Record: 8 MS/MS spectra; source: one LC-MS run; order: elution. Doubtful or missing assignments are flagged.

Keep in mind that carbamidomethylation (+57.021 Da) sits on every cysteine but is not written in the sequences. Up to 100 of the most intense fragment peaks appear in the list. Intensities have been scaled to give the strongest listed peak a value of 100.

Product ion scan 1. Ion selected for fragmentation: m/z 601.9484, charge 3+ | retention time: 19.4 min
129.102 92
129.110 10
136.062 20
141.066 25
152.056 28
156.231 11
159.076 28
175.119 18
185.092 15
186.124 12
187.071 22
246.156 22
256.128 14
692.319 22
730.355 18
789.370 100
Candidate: ADGTLEENGKPTSEEAR
Match confidence: 0.90
Runners-up: n/a
Calculated monoisotopic mass: 1802.8282 Da | Precursor mass error: -2.7 ppm | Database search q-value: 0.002 | Measured neutral mass: 1802.823 Da
Labelled peaks: 159.076 (a2), 175.119 (y1), 186.124 (int(GK)), 187.071 (b2), 246.156 (y2), 692.319 (y6), 730.355 (y13++), 789.370 (y7)

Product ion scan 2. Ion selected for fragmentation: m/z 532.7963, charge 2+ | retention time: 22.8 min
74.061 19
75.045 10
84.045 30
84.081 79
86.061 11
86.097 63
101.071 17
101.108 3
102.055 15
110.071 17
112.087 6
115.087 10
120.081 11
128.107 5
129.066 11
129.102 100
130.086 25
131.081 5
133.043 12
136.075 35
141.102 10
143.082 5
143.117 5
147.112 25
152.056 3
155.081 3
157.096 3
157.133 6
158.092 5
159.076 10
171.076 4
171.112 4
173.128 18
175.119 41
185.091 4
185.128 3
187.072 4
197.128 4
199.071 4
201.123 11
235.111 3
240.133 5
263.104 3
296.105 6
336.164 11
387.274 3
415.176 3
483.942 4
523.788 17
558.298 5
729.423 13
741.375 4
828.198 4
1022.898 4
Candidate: unknown
Measured neutral mass: 1063.578 Da

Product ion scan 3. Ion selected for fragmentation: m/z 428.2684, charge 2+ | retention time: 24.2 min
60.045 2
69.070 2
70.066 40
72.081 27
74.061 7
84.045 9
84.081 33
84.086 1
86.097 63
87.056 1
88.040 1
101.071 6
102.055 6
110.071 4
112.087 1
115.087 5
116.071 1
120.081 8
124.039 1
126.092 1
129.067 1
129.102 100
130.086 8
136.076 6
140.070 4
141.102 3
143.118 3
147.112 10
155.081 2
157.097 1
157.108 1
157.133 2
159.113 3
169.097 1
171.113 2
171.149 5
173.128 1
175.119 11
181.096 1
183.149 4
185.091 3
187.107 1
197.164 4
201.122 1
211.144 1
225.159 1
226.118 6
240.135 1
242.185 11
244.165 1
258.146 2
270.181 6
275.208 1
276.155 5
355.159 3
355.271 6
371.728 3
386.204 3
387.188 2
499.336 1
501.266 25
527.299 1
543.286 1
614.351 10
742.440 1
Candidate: LKLEAGPK
Match confidence: 0.60
Runners-up: n/a
Measured neutral mass: 854.522 Da
Labelled peaks: 70.066 (immonium P), 84.045 (immonium E-H2O), 84.081 (immonium K-NH3), 86.097 (immonium L/I), 102.055 (immonium E), 129.102 (y1-H2O), 130.086 (y1-NH3), 147.112 (y1), 225.159 (b2-NH3), 226.118 (int(AGP)), 242.185 (b2), 244.165 (y2), 355.159 (int(EAGP)), 355.271 (b3), 371.728 (y7++), 501.266 (y5), 614.351 (y6), 742.440 (y7)

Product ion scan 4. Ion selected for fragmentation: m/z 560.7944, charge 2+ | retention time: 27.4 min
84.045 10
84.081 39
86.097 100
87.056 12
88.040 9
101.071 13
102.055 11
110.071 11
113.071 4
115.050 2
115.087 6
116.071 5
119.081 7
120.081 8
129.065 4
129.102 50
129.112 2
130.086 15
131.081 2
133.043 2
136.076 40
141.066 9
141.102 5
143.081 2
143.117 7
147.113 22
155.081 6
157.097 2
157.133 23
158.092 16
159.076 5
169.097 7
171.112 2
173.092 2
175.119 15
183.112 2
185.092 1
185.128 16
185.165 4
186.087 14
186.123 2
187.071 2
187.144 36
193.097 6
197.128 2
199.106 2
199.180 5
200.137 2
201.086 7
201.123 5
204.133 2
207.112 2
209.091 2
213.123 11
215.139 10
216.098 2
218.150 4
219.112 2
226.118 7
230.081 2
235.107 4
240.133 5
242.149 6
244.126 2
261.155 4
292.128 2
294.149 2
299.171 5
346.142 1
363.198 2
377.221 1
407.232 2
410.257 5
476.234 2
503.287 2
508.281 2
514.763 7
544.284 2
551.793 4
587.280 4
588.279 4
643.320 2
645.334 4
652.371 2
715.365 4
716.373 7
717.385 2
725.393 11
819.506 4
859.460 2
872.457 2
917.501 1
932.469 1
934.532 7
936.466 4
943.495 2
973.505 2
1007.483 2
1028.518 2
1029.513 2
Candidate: unknown
Measured neutral mass: 1119.574 Da

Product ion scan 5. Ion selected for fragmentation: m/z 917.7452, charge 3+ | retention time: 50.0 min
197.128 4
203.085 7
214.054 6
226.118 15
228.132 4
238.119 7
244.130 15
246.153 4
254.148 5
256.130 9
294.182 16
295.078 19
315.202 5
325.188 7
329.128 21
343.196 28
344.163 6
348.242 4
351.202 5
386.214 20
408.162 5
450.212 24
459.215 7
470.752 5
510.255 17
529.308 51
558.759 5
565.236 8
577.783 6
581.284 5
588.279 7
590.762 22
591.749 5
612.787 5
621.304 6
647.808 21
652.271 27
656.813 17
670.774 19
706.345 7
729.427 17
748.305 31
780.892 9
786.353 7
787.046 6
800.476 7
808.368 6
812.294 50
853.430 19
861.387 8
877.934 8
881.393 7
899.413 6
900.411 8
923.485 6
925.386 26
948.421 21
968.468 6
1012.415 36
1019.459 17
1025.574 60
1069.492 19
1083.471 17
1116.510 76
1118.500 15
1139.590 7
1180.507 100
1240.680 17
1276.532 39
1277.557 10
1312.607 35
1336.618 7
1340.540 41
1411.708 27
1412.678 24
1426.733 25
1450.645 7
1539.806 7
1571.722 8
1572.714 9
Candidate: no confident match
Measured neutral mass: 2750.214 Da

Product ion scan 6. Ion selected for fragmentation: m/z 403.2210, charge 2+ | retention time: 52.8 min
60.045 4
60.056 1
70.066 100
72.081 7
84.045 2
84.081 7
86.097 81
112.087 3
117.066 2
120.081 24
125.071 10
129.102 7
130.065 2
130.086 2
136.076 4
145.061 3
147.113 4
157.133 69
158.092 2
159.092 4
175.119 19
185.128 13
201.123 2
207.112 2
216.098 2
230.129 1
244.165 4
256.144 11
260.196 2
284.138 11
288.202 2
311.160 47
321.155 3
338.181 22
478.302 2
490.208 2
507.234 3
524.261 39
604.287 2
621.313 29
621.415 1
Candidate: no peptide assigned
Measured neutral mass: 804.427 Da

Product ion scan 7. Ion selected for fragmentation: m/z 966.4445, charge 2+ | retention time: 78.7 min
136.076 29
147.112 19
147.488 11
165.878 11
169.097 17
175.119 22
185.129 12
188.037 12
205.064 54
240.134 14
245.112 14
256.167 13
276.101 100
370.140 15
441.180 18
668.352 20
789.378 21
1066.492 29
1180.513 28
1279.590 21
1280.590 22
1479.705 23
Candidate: GM(ox)ALSLYNGPEDLM(ox)NFK
Match confidence: 0.80
Runners-up: n/a
Measured neutral mass: 1930.874 Da
Labelled peaks: 136.076 (immonium Y), 147.112 (y1), 185.129 (int(AL)), 205.064 (b2), 276.101 (b3), 668.352 (y5), 1066.492 (y9), 1180.513 (y10), 1279.590 (y11-CH4SO), 1280.590 (y11-CH4SO isotope), 1479.705 (y13-CH4SO)

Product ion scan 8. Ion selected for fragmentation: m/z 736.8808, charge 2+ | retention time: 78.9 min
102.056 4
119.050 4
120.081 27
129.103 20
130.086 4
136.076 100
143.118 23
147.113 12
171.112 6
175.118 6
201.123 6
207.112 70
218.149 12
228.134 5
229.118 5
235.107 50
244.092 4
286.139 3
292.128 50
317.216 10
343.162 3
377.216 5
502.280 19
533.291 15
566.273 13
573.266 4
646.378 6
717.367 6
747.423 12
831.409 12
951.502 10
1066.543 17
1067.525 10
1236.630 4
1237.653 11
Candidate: unknown
Measured neutral mass: 1471.747 Da

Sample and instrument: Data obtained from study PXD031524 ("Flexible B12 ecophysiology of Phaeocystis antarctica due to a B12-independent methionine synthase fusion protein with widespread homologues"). Sample species: Phaeocystis antarctica. Protease used: trypsin. The data come from Q Exactive.